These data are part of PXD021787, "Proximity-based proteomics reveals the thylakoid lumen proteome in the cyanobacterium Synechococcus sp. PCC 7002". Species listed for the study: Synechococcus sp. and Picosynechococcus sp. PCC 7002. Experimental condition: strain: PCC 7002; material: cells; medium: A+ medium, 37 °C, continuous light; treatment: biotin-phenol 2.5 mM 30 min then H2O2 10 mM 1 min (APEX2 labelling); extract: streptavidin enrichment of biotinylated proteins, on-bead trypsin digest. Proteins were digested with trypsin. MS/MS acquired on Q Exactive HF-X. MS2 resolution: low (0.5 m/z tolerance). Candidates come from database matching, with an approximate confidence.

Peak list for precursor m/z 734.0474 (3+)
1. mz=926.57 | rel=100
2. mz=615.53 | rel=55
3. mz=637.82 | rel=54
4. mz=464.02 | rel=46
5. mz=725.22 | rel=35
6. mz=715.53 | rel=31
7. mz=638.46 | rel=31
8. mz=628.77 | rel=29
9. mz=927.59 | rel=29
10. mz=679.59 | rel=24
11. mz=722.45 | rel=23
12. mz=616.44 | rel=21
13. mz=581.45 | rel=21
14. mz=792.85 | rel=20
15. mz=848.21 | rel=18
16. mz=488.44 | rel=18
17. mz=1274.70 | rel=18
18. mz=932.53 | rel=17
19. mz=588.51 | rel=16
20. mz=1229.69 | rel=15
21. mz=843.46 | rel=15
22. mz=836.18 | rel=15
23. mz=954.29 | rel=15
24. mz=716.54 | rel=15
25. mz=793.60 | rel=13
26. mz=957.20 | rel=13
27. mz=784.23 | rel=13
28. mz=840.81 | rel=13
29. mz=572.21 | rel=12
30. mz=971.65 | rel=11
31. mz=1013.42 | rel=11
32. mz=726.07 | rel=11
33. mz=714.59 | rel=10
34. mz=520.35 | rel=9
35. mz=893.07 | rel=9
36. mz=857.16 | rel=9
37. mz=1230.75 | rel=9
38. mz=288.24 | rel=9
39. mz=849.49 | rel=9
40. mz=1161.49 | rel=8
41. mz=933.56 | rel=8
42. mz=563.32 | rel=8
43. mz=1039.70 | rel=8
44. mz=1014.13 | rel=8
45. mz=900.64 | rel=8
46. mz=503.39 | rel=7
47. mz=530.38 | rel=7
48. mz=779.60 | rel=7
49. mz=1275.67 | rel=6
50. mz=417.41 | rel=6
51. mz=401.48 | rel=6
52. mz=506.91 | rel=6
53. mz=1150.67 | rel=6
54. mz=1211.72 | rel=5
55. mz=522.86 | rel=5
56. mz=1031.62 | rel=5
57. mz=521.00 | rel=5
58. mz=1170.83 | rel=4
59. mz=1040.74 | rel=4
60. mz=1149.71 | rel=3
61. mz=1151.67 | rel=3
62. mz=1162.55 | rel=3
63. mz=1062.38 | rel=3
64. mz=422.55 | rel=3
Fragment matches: 288.24: y2, 417.41: y3, 464.02: y8 2+, 506.91: b10-H2O 2+, 520.35: y9 2+, 530.38: y4, 581.45: b11 2+, 628.77: b12-H2O 2+, 637.82: b12 2+, 779.60: b15 2+, 836.18: b16 2+, 926.57: y8, 927.59: y8 iso1, 957.20: b18 2+, 1013.42: b19 2+ or b10-NH3, 1039.70: y9, 1040.74: y9 iso1, 1161.49: b11, 1162.55: b11 iso1, 1170.83: y10, 1274.70: b12, 1275.67: b12 iso1
Call: VRIDDGGDTTMLPGELIELR, probability 90%
Elemental formula: C93H158N26O33S
Monoisotopic mass: 2199.1205 Da
Explained intensity: 42%
Protein match: DNA-directed RNA polymerase subunit beta' (rpoC2, B1XHW1)
Observed mass: 2199.120 Da
Order not fixed by the main ion series: V1-T10, P13-E15, L19-R20